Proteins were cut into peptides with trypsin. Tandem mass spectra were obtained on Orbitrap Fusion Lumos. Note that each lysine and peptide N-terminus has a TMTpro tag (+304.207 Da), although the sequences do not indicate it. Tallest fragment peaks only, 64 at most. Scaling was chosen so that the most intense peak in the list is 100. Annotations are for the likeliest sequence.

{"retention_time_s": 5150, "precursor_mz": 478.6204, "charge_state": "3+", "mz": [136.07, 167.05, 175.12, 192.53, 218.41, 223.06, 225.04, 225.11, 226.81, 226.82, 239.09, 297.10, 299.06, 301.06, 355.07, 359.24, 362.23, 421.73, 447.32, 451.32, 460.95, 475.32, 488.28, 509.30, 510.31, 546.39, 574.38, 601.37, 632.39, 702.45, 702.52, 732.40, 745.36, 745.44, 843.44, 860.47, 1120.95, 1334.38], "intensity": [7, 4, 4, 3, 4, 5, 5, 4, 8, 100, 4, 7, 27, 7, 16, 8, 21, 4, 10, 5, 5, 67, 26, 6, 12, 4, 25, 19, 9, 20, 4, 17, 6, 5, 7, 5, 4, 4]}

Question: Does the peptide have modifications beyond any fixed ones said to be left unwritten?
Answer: No, none.

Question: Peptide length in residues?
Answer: Number of residues: 10.

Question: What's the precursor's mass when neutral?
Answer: The value is 1432.839 Da, the product of (m/z − 1.00728) and 3.

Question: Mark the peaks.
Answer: 175.12 is y1 +R | 359.24 is y3 +LA | 488.28 is y4 +E | 601.37 is y5 +I | 732.40 is y6 +M | 860.47 is y7 +Q | 362.23 is b1 +G | 475.32 is b2 +L | 574.38 is b3 +V | 702.45 is b4 +Q | 843.44 is y7-NH3 | 421.73 is y7-H2O²⁺ | 447.32 is a2 | 546.39 is a3

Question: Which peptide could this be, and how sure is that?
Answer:
1. GLVQMIELAR: near certain